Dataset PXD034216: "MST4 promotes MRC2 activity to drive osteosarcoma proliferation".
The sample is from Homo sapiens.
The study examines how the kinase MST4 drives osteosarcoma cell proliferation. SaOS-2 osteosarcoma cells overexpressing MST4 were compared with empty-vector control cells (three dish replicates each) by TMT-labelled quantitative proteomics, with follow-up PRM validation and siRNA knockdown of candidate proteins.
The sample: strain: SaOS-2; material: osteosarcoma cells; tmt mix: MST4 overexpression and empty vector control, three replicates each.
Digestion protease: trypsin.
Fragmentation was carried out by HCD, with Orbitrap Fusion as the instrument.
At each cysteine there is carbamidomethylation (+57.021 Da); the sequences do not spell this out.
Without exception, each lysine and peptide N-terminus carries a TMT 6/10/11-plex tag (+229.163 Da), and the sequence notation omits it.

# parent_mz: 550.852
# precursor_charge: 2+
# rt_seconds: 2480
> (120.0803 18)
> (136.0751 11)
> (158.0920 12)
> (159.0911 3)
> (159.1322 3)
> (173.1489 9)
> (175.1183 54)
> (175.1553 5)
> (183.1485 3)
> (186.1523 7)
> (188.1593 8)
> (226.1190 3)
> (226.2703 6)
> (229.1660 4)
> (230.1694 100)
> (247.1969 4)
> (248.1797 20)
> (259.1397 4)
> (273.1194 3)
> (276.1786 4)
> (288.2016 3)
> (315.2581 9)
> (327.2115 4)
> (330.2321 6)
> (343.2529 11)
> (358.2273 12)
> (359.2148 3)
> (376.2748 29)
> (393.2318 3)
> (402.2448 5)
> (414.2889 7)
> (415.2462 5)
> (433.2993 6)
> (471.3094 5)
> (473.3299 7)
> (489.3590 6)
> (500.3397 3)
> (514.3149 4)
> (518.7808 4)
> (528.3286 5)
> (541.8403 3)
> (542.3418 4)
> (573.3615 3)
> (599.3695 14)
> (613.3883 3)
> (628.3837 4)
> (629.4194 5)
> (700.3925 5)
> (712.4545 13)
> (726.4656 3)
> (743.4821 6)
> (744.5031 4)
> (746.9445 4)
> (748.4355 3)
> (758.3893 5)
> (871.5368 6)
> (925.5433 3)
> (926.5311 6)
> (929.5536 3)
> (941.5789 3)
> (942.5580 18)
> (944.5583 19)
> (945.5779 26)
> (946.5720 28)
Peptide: QGIALLTR
Conf.: probable
Modifications: only the fixed ones; Monoisotopic mass: 1099.6916 Da; Matched intensity: 40%; Taxon: Homo sapiens; Precursor neutral mass: 1099.689 Da; Order not fixed by the main ion series: L6-T7
Peak annotations:
158.09,y1-NH3
175.12,y1
230.17,whole tag
259.14,y2-NH3
330.23,a1
358.23,b1
415.25,b2
500.34,a3
528.33,b3
541.84,precursor-H2O++
542.34,precursor-NH3++
573.36,y5
599.37,b4
712.45,b5
743.48,y7